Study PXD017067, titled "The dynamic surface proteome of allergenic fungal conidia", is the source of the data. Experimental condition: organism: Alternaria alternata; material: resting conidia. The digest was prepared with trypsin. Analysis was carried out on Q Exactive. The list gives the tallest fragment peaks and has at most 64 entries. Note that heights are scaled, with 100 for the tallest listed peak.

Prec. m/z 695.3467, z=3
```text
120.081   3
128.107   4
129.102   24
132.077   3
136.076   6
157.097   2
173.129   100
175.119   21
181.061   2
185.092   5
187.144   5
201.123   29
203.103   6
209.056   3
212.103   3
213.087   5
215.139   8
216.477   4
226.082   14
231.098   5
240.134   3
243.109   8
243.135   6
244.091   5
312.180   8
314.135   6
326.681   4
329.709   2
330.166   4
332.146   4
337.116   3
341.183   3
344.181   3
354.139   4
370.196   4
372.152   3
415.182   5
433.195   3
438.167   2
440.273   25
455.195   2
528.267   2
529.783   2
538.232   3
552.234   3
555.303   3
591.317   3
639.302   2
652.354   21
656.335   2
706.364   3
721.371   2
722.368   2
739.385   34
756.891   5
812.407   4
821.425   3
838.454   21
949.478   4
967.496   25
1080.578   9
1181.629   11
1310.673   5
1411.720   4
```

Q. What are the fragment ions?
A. SP-CO internal (157.097), a2 (173.129), y1 (175.119), SP internal (185.092), TI-CO internal (187.144), b2 (201.123), TT internal (203.103), PD internal (213.087), TI internal (215.139), EN-H2O internal (226.082), TE internal (231.098), NQ internal (243.109), LE internal (243.135), EN internal (244.091), y2 (312.180), TTE-H2O internal (314.135), y5++ (326.681), b3 (330.166), TTE internal (332.146), PDK internal (341.183), ETI internal (344.181), ENQ-H2O internal (354.139), y6++ (370.196), ENQ internal (372.152), TTET internal (433.195), y3 (440.273), y4 (555.303), y10++ (591.317), y5 (652.354), y12++ (706.364), y6-H2O (721.371), y6 (739.385), y13++ (756.891), y14-NH3++ (812.407), y7-NH3 (821.425), y7 (838.454), y8-H2O (949.478), y8 (967.496), y9 (1080.578), y10 (1181.629), y11 (1310.673), y12 (1411.720)

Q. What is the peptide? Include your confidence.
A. SLENQTTETIEVSPDKHR - 99%

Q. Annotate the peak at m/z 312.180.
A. At m/z 312.180 the ion is y2, which denotes the last 2 residues (HR), charge 1+.

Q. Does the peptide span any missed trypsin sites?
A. Cleavage was missed after K16, for a total of 1.

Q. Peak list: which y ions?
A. y1, y2, y3, y4, y5, y6, y7, y8, y9, y10, y11, y12 and y13.

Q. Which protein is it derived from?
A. Vigilin 1 (AA0117_g6680, A0A4Q4NFR8, Alternaria alternata), residues 1017 to 1034; it is shared, with other genes numbering 1.